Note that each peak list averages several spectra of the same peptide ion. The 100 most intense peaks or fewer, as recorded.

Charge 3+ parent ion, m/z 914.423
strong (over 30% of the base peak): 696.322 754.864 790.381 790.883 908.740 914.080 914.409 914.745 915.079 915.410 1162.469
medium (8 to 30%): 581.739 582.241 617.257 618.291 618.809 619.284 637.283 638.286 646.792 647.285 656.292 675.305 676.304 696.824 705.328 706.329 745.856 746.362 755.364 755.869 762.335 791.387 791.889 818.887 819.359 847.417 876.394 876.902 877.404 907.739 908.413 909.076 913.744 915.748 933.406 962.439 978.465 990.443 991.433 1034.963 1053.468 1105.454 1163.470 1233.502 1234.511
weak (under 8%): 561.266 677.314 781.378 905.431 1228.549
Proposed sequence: EEHQIPIMTSGSVVAGDGGGGSGGGSQGGR - 0.99
Modified residues: none | Elemental formula: C109H177N37O44S | Calculated mass: 2740.2471 Da | Bond coverage: 15 of 29
Assignments: 561.266 is y6, 581.739 is y15^2, 582.241 is y15^2 13C, 617.257 is y16^2, 618.291 is y7, 619.284 is b5-H2O, 637.283 is b5, 638.286 is b5 13C, 646.792 is b12-H2O^2, 647.285 is b12-NH3^2, 675.305 is y8, 676.304 is y8 13C, 677.314 is y8 13C2, 696.322 is b13-H2O^2, 696.824 is b13-H2O^2 13C, 705.328 is b13^2, 745.856 is b14-H2O^2, 746.362 is b14-NH3^2, 754.864 is b14^2, 755.364 is b14^2 13C, 755.869 is b14^2 13C2, 762.335 is y9, 781.378 is b15-H2O^2, 790.381 is b15^2, 790.883 is b15^2 13C, 791.387 is b15^2 13C2, 791.889 is b15^2 13C3, 818.887 is b16^2, 819.359 is y10, 847.417 is b7, 876.394 is y11, 877.404 is y11 13C, 908.413 is precursor-H2O^3, 908.740 is precursor-NH3^3, 909.076 is precursor-NH3^3 13C, 914.409 is precursor^3, 914.745 is precursor^3 13C, 915.079 is precursor^3 13C2, 915.410 is precursor^3 13C3, 933.406 is y12, 978.465 is b8, 990.443 is y13, 991.433 is y13 13C, 1053.468 is b23-H2O^2, 1105.454 is y14, 1162.469 is y15, 1163.470 is y15 13C, 1233.502 is y16, 1234.511 is y16 13C

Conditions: Taxonomy: Zea mays. The experiment used CID for fragmentation.